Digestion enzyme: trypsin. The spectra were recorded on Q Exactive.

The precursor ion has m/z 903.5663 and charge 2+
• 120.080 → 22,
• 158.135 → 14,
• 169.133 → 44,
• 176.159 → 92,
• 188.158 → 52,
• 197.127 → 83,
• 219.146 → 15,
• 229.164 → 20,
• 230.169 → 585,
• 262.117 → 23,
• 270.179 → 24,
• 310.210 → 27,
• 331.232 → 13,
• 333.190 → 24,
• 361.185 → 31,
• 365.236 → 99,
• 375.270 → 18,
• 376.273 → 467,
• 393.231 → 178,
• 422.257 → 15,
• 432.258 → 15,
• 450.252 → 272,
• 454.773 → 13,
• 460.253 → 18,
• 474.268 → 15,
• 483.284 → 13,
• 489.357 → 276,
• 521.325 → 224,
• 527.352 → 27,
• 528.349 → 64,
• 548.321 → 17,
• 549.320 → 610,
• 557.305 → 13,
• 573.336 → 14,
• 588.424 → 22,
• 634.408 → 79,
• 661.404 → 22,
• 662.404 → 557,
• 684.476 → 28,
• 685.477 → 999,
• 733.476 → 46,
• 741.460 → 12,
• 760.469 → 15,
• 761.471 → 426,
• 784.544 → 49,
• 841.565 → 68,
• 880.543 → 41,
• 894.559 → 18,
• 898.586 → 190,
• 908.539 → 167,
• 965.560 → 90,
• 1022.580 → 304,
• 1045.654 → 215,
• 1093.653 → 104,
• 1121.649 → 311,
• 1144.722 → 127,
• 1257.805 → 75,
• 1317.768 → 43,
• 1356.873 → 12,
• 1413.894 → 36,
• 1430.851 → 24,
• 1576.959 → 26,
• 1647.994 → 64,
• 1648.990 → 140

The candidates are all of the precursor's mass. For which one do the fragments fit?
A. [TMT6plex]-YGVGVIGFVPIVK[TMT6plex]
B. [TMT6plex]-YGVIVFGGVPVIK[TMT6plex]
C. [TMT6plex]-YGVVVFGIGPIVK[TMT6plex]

Pick B, [TMT6plex]-YGVIVFGGVPVIK[TMT6plex].

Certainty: 99%
Peaks accounted for: 685.477 y4, 549.320 b3, 230.169 cleaved tag, 662.404 b4, 376.273 y1, 761.471 b5, 1121.649 b9, 1022.580 b8, 489.357 y2, 450.252 b2, 521.325 a3, 1045.654 y8, 898.586 y7, 393.231 b1, 908.539 b6, 1144.722 y9, 1093.653 a9, 365.236 a1, 965.560 b7, 197.127 int. VP, 634.408 a4, 1257.805 y10, 841.565 y6, 784.544 y5, 733.476 a5, 169.133 int. VP-CO, 1317.768 b11, 880.543 a6, 1413.894 y12, 361.185 int. VFGG, 310.210 int. PVI, 270.179 int. GVI, 1430.851 b12, 262.117 int. FGG, 588.424 y3, 120.080 immonium F, 894.559 prec-H2O(2+), 422.257 a2, 1356.873 y11